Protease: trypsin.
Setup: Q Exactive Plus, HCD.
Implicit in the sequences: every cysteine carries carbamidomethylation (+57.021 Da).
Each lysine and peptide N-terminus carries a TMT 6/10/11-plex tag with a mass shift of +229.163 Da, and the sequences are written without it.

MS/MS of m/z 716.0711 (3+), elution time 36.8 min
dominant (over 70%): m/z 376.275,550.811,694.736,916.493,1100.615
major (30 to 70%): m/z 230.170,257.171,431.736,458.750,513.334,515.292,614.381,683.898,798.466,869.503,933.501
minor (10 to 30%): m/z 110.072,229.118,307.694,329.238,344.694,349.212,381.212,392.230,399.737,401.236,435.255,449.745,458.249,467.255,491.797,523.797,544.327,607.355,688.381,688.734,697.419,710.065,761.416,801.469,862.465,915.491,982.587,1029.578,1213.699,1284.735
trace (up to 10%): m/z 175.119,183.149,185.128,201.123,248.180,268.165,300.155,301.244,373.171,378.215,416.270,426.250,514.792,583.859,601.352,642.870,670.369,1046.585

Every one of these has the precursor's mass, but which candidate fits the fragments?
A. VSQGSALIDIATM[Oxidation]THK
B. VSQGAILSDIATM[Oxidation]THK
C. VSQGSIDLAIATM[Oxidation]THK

C. Tally of matched b and y ions: 21 for A, 20 for B and 24 for C.

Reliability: secure, 99%
Peak assignments: 110.072 = Imm-H, 185.128 = internal LA, 201.123 = internal SI, 229.118 = internal ID, 230.170 = intact tag, 257.171 = y2++, 300.155 = internal DLA, 301.244 = a1, 307.694 = y3++, 329.238 = b1, 349.212 = y4-CH4SO++, 373.171 = internal GSID, 376.275 = y1, 381.212 = y4++, 399.737 = y5-CH4SO++, 416.270 = b2, 431.736 = y5++, 435.255 = y6-CH4SO++, 458.249 = y6-H2O++, 467.255 = y6++, 491.797 = y7-CH4SO++, 513.334 = y2, 514.792 = y7-H2O++, 523.797 = y7++, 544.327 = b3, 601.352 = b4, 614.381 = y3, 670.369 = b5-H2O, 688.381 = b5, 694.736 = p-CH4SO+++, 697.419 = y4-CH4SO, 710.065 = p-H2O+++, 761.416 = y4, 798.466 = y5-CH4SO, 801.469 = b6, 862.465 = y5, 869.503 = y6-CH4SO, 915.491 = y6-H2O, 916.493 = b7, 933.501 = y6, 982.587 = y7-CH4SO, 1029.578 = b8, 1046.585 = y7, 1100.615 = b9, 1213.699 = b10, 1284.735 = b11